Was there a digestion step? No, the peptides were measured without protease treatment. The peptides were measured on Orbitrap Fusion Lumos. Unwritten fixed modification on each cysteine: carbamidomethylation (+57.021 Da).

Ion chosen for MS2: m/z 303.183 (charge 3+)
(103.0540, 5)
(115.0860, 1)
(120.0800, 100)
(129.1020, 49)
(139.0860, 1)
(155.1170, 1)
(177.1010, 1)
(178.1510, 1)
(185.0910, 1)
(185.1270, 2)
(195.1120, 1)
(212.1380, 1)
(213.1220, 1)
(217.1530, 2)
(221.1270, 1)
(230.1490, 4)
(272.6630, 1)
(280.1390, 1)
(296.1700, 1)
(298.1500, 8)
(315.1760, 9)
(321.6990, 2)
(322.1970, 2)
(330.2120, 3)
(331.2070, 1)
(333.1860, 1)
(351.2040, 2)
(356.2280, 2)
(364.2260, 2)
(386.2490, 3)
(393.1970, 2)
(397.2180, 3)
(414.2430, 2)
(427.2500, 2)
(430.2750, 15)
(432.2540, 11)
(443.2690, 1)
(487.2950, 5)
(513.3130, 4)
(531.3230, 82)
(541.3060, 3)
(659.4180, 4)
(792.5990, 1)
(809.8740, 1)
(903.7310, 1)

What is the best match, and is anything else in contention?
FTKTGRVV
Posterior probability: 99%

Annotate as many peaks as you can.
120.0800: imm F, 531.3230: y5, 430.2750: y4, 315.1760: internal TGR, 659.4180: y6, 513.3130: y5-H2O, 230.1490: internal TK, 330.2120: y6^2, 414.2430: internal TGRV, 356.2280: y3-NH3, 217.1530: y2, 321.6990: y6-NH3^2, 221.1270: a2, 443.2690: internal KTGR, 212.1380: internal TK-H2O